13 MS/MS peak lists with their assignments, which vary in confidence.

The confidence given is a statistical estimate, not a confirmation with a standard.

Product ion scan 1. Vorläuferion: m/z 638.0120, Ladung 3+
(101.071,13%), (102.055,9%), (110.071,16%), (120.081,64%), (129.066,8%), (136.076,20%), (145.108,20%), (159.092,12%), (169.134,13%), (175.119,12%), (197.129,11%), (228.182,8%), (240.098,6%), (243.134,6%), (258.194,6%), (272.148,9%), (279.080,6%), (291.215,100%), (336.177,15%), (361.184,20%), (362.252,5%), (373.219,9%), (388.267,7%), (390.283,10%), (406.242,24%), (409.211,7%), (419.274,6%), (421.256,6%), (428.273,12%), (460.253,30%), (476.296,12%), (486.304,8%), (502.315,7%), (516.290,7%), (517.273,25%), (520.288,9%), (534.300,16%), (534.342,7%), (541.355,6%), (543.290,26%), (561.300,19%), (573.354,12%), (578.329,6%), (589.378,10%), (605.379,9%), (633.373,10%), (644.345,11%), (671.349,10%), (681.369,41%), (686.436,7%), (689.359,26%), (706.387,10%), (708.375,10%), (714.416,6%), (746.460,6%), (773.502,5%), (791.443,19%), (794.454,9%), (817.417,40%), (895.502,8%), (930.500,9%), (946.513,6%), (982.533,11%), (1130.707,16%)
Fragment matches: y1 (291.215); y2 (406.242); y3 (534.300); y4 (681.369); y5 (794.454); y6 (895.502); y7 (982.533); b2 (361.184); b3 (460.253); b4 (561.300); b5 (689.359); b6 (817.417); b7 (930.500); y3-H2O (516.290); y3-NH3 (517.273); b4-H2O (543.290); b5-H2O (671.349); imm Q (101.071); imm F (120.081); cleaved tag (145.108)
Plausible peptides:
1. [iTRAQ4plex]-TDVTQQLSTLFQDK[iTRAQ4plex] | 99%

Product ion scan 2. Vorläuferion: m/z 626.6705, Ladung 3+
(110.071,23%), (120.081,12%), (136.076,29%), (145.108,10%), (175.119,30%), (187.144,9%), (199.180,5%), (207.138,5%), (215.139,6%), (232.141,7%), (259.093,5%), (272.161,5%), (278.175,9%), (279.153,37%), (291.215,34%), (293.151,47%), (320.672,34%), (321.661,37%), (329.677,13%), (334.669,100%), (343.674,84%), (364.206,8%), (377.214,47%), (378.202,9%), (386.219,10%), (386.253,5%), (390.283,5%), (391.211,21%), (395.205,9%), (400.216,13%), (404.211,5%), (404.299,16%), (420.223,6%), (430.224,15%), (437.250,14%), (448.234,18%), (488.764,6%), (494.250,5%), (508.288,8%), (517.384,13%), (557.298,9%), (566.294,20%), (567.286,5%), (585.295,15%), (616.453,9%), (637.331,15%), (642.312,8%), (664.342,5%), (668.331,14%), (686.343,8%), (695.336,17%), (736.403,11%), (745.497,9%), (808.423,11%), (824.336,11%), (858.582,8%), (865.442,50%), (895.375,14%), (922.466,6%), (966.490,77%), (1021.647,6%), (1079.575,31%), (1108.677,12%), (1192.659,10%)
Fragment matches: y1 (175.119); y3 (437.250); y4 (566.294); y5 (695.336); y6 (808.423); y7 (865.442); y8 (966.490); y9 (1079.575); y10 (1192.659); b3 (448.234); b4 (585.295); b4++ (293.151); b5 (686.343); b5++ (343.674); b6++ (400.216); y3-NH3 (420.223); b3-H2O (430.224); b4-H2O (567.286); b5-H2O (668.331); b5-H2O++ (334.669); b6-H2O++ (391.211); a4 (557.298); TL-CO internal (187.144); TL internal (215.139); EE internal (259.093); ITG internal (272.161); imm H (110.071); imm Y (136.076); cleaved tag (145.108)
Plausible peptides:
1. [iTRAQ4plex]-MATHTLITGLEEYVR | 99%

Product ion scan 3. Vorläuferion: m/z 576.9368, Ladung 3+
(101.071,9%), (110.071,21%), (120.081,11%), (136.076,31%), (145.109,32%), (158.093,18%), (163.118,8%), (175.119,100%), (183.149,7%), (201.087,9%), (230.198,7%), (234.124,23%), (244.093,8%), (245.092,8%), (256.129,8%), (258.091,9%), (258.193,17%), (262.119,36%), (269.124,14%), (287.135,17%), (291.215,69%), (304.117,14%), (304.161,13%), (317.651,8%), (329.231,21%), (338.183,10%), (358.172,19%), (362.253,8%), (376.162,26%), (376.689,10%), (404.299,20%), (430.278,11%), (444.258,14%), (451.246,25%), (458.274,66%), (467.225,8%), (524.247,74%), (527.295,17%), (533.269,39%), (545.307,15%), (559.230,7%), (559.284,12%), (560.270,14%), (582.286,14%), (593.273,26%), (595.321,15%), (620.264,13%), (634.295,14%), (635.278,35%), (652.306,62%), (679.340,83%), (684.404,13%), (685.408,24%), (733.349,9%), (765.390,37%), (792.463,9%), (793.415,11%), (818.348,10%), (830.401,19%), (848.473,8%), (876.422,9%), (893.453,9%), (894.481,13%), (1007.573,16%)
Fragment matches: y1 (175.119); y2 (338.183); y5 (595.321); b2 (329.231); b3 (444.258); y1-NH3 (158.093); imm Q (101.071); imm Y (136.076); cleaved tag (145.109)
Plausible peptides:
1. [iTRAQ4plex]-ALDQSDNDMSAVYR | 90%

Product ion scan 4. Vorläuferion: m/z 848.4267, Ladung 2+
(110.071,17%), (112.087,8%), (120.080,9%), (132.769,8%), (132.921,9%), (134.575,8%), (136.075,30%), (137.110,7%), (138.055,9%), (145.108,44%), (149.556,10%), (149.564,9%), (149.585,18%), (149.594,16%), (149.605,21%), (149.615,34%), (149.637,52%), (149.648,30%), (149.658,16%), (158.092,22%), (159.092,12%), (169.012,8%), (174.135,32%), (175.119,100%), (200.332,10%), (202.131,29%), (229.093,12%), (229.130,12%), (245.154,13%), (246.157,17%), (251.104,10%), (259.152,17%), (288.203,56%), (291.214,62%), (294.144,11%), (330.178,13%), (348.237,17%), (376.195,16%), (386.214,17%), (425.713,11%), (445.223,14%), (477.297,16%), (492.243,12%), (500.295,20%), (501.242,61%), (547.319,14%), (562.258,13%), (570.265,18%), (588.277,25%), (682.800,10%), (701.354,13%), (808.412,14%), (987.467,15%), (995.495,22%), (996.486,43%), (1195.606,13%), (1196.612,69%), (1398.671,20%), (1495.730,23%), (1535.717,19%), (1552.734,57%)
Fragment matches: y1 (175.119); y2 (246.157); y5 (547.319); y9 (995.495); y11 (1195.606); b1 (202.131); b3 (386.214); b4 (501.242); b5 (588.277); b6 (701.354); y1-NH3 (158.092); y2-NH3 (229.130); y3-NH3 (330.178); b5-H2O (570.265); a1 (174.135); imm R-NH3 (112.087); imm Y (136.075); cleaved tag (145.108)
Plausible peptides:
1. [iTRAQ4plex]-GPSDSIGNNYSLTAR | 99%

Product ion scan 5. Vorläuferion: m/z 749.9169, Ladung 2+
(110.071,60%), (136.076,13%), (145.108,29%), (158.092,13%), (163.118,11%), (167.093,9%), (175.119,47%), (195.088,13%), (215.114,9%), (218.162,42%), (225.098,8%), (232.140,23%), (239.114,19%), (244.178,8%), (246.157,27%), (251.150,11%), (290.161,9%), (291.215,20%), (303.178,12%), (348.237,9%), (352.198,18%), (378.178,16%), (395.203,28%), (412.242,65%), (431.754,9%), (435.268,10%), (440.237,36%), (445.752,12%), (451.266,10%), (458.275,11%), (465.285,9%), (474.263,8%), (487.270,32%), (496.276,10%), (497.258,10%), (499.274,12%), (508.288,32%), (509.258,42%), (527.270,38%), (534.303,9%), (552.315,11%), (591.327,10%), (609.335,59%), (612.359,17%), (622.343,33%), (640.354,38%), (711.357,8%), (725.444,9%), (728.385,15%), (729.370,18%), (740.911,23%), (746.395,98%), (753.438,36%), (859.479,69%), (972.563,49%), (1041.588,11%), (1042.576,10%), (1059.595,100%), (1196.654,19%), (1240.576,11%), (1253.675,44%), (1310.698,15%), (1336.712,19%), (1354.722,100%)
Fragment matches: y1 (175.119); y2 (232.140); y3 (395.203); y4 (508.288); y5 (609.335); y6 (746.395); y7 (859.479); y8 (972.563); y9 (1059.595); y10 (1196.654); y11 (1253.675); b1 (246.157); b2 (303.178); b3 (440.237); b4 (527.270); b5 (640.354); b6 (753.438); b7++ (445.752); b8++ (496.276); y1-NH3 (158.092); y2-NH3 (215.114); y3-NH3 (378.178); y5-H2O (591.327); y6-H2O (728.385); y6-NH3 (729.370); y9-H2O (1041.588); y9-NH3 (1042.576); b4-H2O (509.258); b5-H2O (622.343); b8-H2O++ (487.270); a1 (218.162); a3 (412.242); a4 (499.274); a5 (612.359); a6 (725.444); precursor-H2O++ (740.911); GH-CO internal (167.093); GH internal (195.088); HS internal (225.098); HT internal (239.114); LH internal (251.150); LHT internal (352.198); HSLL internal (451.266); LLHT internal (465.285); imm H (110.071); imm Y (136.076); cleaved tag (145.108)
Plausible peptides:
1. [iTRAQ4plex]-TGHSLLHTLYGR | 99%

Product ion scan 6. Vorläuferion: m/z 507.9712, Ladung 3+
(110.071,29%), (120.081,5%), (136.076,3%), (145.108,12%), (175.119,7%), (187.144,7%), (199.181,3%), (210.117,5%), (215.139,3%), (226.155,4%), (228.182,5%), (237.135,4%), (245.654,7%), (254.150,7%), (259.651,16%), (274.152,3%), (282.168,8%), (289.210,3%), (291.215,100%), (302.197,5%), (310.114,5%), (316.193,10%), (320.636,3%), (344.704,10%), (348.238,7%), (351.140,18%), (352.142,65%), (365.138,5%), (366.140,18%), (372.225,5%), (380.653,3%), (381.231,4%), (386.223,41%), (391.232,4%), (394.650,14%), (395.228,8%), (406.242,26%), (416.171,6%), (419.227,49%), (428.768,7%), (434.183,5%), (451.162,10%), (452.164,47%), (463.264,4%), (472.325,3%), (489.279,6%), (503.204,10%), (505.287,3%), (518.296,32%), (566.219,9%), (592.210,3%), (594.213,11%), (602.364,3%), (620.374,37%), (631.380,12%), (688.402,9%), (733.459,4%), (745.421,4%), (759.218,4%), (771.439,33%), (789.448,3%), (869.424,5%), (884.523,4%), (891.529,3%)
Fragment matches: y1 (291.215); y2 (406.242); y3++ (254.150); y4 (620.374); y5 (733.459); y7 (891.529); b1 (282.168); b2 (419.227); b2++ (210.117); b3 (518.296); b3++ (259.651); b4 (631.380); b4++ (316.193); b5 (688.402); b5++ (344.704); b6 (789.448); b6++ (395.228); y3-H2O (489.279); y4-H2O (602.364); b6-H2O (771.439); b6-H2O++ (386.223); b7-H2O (884.523); a2 (391.232); TI-CO internal (187.144); TI internal (215.139); HV internal (237.135); imm H (110.071); cleaved tag (145.108)
Plausible peptides:
1. [iTRAQ4plex]-HHVLGTIITDK[iTRAQ4plex] | 99%

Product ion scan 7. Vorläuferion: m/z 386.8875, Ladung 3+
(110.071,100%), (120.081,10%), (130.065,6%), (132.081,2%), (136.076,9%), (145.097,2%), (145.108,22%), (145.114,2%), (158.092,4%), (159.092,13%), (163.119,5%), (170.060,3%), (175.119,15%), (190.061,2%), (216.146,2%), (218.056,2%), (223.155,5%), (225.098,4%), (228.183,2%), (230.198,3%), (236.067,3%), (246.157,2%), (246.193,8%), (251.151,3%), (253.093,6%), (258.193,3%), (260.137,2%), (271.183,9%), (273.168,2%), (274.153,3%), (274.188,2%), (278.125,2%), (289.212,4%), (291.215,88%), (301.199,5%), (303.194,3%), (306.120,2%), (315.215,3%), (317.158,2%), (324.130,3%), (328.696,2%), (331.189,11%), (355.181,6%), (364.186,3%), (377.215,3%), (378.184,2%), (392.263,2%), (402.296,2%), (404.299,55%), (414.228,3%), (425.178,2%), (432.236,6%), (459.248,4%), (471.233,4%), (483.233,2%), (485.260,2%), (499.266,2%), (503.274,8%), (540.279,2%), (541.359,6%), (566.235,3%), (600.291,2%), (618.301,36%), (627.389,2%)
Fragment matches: y1 (291.215); y2 (404.299); y3 (541.359); y3++ (271.183); y4++ (328.696); b1 (331.189); b2 (432.236); b3 (503.274); b4 (618.301); b5++ (378.184); y1-NH3 (274.188); b2-H2O (414.228); b3-H2O (485.260); b4-H2O (600.291); a1 (303.194); HL-CO internal (223.155); DH-CO internal (225.098); HL internal (251.151); DH internal (253.093); ADH internal (324.130); TADH internal (425.178); imm H (110.071); imm W (159.092); cleaved tag (145.108)
Plausible peptides:
1. [iTRAQ4plex]-WTADHLK[iTRAQ4plex] | 99%

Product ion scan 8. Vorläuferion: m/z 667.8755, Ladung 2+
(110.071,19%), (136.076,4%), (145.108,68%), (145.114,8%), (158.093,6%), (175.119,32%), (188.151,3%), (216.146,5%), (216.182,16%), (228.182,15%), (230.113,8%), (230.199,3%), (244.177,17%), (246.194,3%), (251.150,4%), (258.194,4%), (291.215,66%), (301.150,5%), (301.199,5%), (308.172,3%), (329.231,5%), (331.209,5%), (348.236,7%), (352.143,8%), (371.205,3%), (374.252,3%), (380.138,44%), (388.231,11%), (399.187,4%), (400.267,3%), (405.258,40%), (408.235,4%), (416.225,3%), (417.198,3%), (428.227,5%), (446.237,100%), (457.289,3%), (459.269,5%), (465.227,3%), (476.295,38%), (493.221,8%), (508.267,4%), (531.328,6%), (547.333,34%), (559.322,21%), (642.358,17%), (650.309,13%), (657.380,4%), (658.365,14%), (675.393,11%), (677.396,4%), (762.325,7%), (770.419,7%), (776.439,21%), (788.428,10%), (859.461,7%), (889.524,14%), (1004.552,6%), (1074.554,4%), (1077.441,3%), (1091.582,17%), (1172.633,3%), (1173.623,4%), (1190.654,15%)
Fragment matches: y1 (291.215); y2 (405.258); y3 (476.295); y4 (547.333); y5 (675.393); y6 (776.439); y7 (889.524); y8 (1004.552); y9 (1091.582); b1 (244.177); b2 (331.209); b3 (446.237); b4 (559.322); b6 (788.428); b7 (859.461); y2-NH3 (388.231); y3-NH3 (459.269); y5-NH3 (658.365); y9-NH3 (1074.554); b3-H2O (428.227); b5-H2O (642.358); b6-H2O (770.419); a1 (216.182); a4 (531.328); TQ internal (230.113); TQA internal (301.150); SDLT internal (417.198); cleaved tag (145.108)
Plausible peptides:
1. [iTRAQ4plex]-VSDLTQAANK[iTRAQ4plex] | 99%

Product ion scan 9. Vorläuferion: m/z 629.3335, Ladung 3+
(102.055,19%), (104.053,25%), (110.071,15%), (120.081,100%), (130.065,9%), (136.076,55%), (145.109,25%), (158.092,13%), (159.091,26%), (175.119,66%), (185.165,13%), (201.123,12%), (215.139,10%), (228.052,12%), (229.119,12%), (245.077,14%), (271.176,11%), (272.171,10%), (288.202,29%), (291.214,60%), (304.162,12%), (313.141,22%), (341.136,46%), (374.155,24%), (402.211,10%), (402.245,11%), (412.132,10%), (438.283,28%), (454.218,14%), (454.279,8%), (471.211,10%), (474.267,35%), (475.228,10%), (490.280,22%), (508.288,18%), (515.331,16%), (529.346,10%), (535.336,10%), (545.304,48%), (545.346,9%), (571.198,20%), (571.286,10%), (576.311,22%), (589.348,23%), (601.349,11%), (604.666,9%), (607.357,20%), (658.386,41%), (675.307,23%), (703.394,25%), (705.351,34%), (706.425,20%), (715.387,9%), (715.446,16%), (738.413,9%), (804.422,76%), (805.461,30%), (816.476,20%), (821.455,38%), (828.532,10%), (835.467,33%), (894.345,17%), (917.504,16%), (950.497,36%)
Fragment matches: y1 (175.119); y2 (288.202); y4 (474.267); y5 (545.304); y6 (658.386); y7 (805.461); b3 (508.288); b4 (607.357); b5 (706.425); b6 (821.455); b7 (950.497); y1-NH3 (158.092); y2-NH3 (271.176); b3-H2O (490.280); b4-H2O (589.348); TV internal (201.123); DE internal (245.077); imm E (102.055); imm M (104.053); imm F (120.081); imm Y (136.076); cleaved tag (145.109)
Plausible peptides:
1. [iTRAQ4plex]-VYTVVDEMFLAGEIR | 99%

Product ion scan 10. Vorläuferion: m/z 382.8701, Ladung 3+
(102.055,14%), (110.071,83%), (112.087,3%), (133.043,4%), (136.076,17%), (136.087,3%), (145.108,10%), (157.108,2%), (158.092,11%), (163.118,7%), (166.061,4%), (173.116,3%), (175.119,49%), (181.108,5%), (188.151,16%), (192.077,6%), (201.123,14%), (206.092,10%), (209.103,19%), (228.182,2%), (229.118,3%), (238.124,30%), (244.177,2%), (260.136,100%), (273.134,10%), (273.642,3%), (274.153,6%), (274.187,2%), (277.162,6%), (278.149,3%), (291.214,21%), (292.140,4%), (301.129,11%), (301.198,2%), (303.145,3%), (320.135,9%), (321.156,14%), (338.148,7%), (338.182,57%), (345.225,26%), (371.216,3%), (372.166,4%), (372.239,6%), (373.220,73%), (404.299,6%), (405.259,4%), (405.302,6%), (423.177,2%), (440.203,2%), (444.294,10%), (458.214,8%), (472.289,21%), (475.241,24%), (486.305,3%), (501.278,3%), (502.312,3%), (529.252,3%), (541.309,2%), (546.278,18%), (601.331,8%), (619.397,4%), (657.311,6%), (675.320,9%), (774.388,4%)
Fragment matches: y1 (175.119); y2 (338.182); y3 (475.241); y3++ (238.124); y4 (546.278); y4++ (273.642); y5 (675.320); y6 (774.388); b1 (260.136); b2 (373.220); b3 (472.289); b4 (601.331); y1-H2O (157.108); y1-NH3 (158.092); y2-NH3 (321.156); y3-NH3 (458.214); y4-NH3 (529.252); y5-H2O (657.311); a2 (345.225); a3 (444.294); AH-CO internal (181.108); VE-CO internal (201.123); AH internal (209.103); VE internal (229.118); HY-CO internal (273.134); HY internal (301.129); EAH-H2O internal (320.135); EAH internal (338.148); AHY internal (372.166); imm E (102.055); imm H (110.071); imm R-NH3 (112.087); imm Y (136.076); cleaved tag (145.108)
Plausible peptides:
1. [iTRAQ4plex]-DIVEAHYR | 99%

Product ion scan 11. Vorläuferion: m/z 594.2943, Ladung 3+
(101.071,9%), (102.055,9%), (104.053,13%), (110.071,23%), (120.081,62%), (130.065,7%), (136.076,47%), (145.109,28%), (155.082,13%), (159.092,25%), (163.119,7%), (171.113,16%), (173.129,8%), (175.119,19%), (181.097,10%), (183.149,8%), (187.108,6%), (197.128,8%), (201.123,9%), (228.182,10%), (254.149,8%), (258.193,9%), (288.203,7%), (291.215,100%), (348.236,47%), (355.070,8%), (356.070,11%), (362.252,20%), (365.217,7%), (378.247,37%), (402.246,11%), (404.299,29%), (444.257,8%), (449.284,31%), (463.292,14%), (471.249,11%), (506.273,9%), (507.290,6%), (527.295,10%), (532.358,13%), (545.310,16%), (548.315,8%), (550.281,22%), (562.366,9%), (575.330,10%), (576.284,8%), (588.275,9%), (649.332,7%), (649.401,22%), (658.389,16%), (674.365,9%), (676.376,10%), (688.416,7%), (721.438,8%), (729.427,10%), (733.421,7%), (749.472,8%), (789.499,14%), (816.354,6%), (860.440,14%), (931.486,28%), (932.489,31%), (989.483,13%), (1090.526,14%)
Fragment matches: y1 (175.119); y6 (816.354); b4-H2O (575.330); b5-H2O (688.416); imm Q (101.071); imm E (102.055); imm M (104.053); imm F (120.081); imm Y (136.076); cleaved tag (145.109)
Plausible peptides:
1. [iTRAQ4plex]-TLFSLMQYSDEFR | 60%

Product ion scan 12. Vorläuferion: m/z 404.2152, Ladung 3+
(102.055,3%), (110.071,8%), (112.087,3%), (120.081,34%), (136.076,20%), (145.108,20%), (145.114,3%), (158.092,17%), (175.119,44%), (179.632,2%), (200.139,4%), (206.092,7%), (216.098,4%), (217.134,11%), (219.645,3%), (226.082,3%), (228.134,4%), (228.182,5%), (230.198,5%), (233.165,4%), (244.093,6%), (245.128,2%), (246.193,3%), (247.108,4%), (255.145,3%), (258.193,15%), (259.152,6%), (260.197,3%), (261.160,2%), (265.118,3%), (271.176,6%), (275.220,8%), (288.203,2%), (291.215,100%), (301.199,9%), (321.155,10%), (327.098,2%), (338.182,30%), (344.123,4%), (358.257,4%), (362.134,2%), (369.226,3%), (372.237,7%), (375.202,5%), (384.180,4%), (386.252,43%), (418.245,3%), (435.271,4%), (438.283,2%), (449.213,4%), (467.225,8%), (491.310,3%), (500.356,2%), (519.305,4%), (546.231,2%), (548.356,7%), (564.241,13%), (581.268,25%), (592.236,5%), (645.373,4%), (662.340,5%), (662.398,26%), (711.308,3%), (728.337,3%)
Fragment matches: y1 (175.119); y2 (338.182); y3 (467.225); y4 (581.268); y5 (728.337); b1 (258.193); b2 (386.252); y1-NH3 (158.092); y2-NH3 (321.155); y3-H2O (449.213); y4-NH3 (564.241); y5-NH3 (711.308); b2-NH3 (369.226); a1 (230.198); a2 (358.257); NE-CO internal (216.098); PF-CO internal (217.134); NE-H2O internal (226.082); NE internal (244.093); PF internal (245.128); imm E (102.055); imm R-NH3 (112.087); imm F (120.081); imm Y (136.076); cleaved tag (145.108)
Plausible peptides:
1. [iTRAQ4plex]-LQPFNEYR | 99%

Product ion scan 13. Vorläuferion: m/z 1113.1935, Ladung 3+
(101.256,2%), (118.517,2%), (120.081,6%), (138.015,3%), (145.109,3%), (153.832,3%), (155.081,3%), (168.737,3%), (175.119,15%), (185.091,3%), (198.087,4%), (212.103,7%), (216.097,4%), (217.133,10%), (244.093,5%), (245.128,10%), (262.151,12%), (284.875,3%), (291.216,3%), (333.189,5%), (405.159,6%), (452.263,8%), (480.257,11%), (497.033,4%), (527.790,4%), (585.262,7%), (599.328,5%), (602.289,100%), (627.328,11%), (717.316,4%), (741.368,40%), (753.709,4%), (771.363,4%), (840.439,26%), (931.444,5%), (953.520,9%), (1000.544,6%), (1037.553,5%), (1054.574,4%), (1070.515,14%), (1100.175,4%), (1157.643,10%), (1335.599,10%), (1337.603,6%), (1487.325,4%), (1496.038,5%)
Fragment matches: y1 (175.119); y2 (262.151); y5 (602.289); y6 (717.316); y8 (931.444); y11 (1335.599); b2 (333.189); b3 (480.257); b4 (627.328); b5 (741.368); b6 (840.439); b7 (953.520); b8 (1054.574); y5-NH3 (585.262); a3 (452.263); a4 (599.328); TN-H2O internal (198.087); PN internal (212.103); TN internal (216.097); FP-CO internal (217.133); EN internal (244.093); FP internal (245.128); PFC[Carbamidomethyl] internal (405.159); imm F (120.081); cleaved tag (145.109)
Plausible peptides:
1. [iTRAQ4plex]-STFFNVLTNSQASAENFPFC[Carbamidomethyl]TIDPNESR | 90%

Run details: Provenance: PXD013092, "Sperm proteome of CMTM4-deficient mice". The sample material stems from Mus musculus. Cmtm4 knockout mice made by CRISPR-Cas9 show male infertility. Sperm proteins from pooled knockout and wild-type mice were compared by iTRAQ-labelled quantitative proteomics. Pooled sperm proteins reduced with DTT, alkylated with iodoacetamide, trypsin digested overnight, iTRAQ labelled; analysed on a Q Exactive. Conditions of this sample: material: sperm; itraq mix: Cmtm4 knockout and wild type. Proteins were cut into peptides with trypsin. The mass spectrometer used for acquisition was Q Exactive.